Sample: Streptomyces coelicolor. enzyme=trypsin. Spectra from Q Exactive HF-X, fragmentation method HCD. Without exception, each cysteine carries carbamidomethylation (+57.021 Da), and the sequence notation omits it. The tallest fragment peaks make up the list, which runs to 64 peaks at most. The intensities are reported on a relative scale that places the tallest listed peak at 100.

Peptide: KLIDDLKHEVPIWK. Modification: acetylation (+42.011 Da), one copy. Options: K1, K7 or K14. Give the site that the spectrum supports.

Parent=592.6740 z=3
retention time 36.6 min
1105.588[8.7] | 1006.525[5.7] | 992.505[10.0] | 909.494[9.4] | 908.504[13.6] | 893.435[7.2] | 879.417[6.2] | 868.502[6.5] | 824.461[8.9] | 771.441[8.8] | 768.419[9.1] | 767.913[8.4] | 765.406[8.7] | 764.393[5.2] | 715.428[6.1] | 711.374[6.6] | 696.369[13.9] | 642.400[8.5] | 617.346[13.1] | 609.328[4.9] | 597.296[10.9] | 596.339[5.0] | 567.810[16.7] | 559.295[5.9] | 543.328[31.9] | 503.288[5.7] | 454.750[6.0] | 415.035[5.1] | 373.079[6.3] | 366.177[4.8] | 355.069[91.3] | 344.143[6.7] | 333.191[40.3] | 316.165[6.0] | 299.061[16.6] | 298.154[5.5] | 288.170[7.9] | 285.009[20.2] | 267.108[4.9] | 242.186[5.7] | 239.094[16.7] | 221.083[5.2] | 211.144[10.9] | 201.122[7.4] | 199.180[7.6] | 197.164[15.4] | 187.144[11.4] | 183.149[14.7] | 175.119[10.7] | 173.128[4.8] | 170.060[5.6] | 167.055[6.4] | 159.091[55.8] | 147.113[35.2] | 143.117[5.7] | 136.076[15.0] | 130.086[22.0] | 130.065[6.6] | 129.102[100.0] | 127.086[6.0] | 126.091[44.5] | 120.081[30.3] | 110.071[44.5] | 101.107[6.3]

Judged by y11++ at 711.374, y12++ at 767.913 and y13++ at 824.461, the fit is to K7 and not to K1. y1+ at 147.113, y2+ at 333.191 and y4+ at 543.328 will fit K7 but will not fit K14. With the modification at K7, the peptide reads KLIDDLK[Acetyl]HEVPIWK.

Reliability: 0.99
Identified fragments:
m/z 101.107: a1+
m/z 110.071: immonium H
m/z 126.091: immonium K(ac)-NH3
m/z 129.102: y1-H2O+
m/z 130.086: y1-NH3+
m/z 143.117: immonium K(ac)
m/z 147.113: y1+
m/z 159.091: immonium W
m/z 242.186: b2+
m/z 316.165: y2-NH3+
m/z 333.191: y2+
m/z 344.143: int. IDD
m/z 366.177: int. HEV
m/z 454.750: y7++
m/z 503.288: b8++
m/z 543.328: y4+
m/z 559.295: b9-NH3++
m/z 567.810: b9++
m/z 596.339: y9++
m/z 617.346: b10++
m/z 642.400: y5+
m/z 711.374: y11++
m/z 767.913: y12++
m/z 768.419: y12++ M+1
m/z 771.441: y6+
m/z 824.461: y13++
m/z 868.502: b7+
m/z 908.504: y7+